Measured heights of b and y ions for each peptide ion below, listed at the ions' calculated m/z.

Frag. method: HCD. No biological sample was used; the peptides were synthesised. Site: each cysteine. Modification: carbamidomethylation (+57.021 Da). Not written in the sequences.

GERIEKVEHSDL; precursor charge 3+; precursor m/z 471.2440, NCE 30
132.102	22	y1
187.071	7	b2
247.129	15	y2
334.161	5	y3
343.172	9	b3
350.169	7	y6++
406.735	10	b7++
414.217	3	y7++
456.257	9	b4
539.786	70	b9++
583.302	24	b10++
585.299	35	b5
600.262	9	y5
640.815	100	b11++
699.331	16	y6
713.394	17	b6
827.426	5	y7
941.505	5	b8

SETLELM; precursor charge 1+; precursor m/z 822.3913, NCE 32
150.058	21	y1
217.082	47	b2
263.142	18	y2
318.130	100	b3
431.214	27	b4
560.256	24	b5

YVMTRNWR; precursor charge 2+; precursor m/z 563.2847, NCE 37
175.119	100	y1
263.139	77	b2
316.175	5	y4++
361.198	16	y2
366.699	9	y5++
394.180	5	b3
432.219	19	y6++
475.241	28	y3
481.753	26	y7++
495.227	2	b4
651.328	14	b5
732.390	7	y5
765.371	16	b6
863.430	14	y6
951.451	9	b7
962.499	2	y7

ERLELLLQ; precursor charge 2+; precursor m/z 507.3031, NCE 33
147.076	85	y1
260.160	29	y2
286.151	2	b2
321.184	2	b5++
399.235	1	b3
528.278	16	b4
641.362	44	b5
754.446	100	b6
867.530	51	b7